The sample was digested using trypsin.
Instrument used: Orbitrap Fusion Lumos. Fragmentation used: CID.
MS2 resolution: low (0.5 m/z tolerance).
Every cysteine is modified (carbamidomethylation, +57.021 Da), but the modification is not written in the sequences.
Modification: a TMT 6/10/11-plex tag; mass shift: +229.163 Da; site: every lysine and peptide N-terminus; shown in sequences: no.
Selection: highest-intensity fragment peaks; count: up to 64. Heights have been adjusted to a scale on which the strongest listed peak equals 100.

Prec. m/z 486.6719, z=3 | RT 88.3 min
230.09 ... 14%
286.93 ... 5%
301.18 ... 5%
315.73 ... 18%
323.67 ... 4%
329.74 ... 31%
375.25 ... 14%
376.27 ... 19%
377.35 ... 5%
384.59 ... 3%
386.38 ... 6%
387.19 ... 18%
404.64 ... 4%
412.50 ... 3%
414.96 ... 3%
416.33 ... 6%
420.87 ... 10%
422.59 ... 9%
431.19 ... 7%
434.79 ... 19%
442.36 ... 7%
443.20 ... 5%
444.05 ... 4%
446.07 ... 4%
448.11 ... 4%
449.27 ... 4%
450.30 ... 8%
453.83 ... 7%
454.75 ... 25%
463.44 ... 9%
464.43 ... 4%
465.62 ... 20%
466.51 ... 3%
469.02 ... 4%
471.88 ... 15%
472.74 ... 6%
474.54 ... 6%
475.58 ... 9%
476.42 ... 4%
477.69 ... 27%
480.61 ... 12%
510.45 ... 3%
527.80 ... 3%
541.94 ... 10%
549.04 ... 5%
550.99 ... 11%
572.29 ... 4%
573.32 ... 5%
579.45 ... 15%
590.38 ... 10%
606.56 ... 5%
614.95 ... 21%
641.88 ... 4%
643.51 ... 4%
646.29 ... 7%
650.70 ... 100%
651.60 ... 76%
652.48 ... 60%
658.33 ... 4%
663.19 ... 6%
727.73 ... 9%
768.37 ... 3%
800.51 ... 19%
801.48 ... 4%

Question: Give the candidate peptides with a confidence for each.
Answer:
#1 AKPLTLK (85%)

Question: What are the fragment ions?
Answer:
376.27: y(1)+
590.38: y(3)+
800.51: y(5)+
579.45: y(6)++
301.18: b(1)+
658.33: b(2)+
329.74: b(2)++
434.79: b(4)++
541.94: b(6)++
377.35: y(1)+ iso1
801.48: y(5)+ iso1

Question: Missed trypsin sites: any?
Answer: No site was missed.

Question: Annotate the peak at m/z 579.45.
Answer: Peak m/z 579.45 -> y(6)++: the last 6 residues (KPLTLK), charge 2+.

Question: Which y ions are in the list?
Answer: y1, y3, y5 and y6.